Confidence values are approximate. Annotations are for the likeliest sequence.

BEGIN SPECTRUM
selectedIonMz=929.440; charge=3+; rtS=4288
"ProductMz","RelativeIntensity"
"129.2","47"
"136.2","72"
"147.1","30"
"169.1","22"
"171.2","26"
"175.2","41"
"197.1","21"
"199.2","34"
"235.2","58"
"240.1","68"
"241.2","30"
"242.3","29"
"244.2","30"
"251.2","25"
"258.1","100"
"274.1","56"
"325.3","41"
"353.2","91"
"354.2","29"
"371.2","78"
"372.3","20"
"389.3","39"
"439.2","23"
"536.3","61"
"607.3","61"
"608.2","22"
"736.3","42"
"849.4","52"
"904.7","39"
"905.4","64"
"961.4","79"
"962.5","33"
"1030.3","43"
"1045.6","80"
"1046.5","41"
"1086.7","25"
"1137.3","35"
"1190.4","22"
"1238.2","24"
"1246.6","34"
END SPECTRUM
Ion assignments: y9 = 961.4, y16(2+) = 905.4, y18(2+) = 1030.3, y1 = 175.2, y20(2+) = 1137.3, b2 = 199.2, y9 M+1 = 962.5, a2 = 171.2, y19(2+) = 1086.7, y22(2+) = 1238.2, y11 = 1190.4
Hits:
* TPLSDTLHLPVWVDNDGNC(cam)AALAER with a sodium ion in place of a proton (+21.982 Da) (unlocalised), 40%
Neutral mass: 2785.298 Da

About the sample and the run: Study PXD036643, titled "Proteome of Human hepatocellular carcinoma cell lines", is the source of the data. In terms of species, the sample is from Homo sapiens. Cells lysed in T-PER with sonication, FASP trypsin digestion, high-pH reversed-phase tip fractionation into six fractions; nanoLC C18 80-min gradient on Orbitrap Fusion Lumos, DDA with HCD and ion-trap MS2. Conditions of this sample: run type: fraction series; strain: HCCLM3; material: cultured cells; health: hepatocellular carcinoma; medium: DMEM with 10% fetal bovine serum; extract: whole-cell lysate tryptic peptides, high-pH reversed-phase fractionated; fraction: 5. Cleaved with trypsin. Fragmentation: HCD. The fragment scans are low resolution (about ±0.5 m/z).